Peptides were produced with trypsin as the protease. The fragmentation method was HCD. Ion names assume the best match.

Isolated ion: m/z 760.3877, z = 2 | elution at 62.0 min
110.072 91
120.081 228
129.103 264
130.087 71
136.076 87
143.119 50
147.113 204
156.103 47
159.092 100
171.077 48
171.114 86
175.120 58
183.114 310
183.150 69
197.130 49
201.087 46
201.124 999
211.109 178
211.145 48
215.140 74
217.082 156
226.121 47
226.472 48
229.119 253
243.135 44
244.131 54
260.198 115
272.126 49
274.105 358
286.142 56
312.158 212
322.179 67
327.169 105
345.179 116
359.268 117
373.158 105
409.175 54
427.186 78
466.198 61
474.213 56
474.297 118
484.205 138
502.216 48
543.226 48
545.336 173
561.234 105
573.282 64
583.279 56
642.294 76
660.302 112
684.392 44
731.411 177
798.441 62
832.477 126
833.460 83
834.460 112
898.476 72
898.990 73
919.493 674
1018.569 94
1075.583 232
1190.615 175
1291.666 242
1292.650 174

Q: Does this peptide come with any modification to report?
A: No modifications to list.

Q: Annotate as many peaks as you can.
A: y1 +K (147.113); y2 +L (260.198); y3 +V (359.268); y4 +D (474.297); y5 +A (545.336); y6 +W (731.411); y8 +ST (919.493); y9 +V (1018.569); y10 +G (1075.583); y11 +D (1190.615); y12 +T (1291.666); b2 +EV (229.119); b5 +TDG (502.216); y1-H2O (129.103); y1-NH3 (130.087); b2-H2O (211.109); b3-H2O (312.158); b4-H2O (427.186); b5-H2O (484.205); b6-H2O (583.279); a2 (201.124); internal-TD (217.082); internal-GVS-H2O (226.121); internal-GVS (244.131); internal-DGV (272.126); internal-TDG (274.105); internal-ADV (286.142); internal-GVST (345.179); immonium W (159.092)

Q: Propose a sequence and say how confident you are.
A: EVTDGVSTWADVLK
Chance of being right: 98%
Other possibilities: nothing close

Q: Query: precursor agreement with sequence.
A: The calculated m/z is 760.3856, so the error is +2.8 ppm.

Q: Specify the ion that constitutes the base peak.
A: m/z 201.124 is a2: the first 2 residues (EV), charge 1+, minus CO.

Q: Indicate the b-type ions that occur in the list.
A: b2 and b5.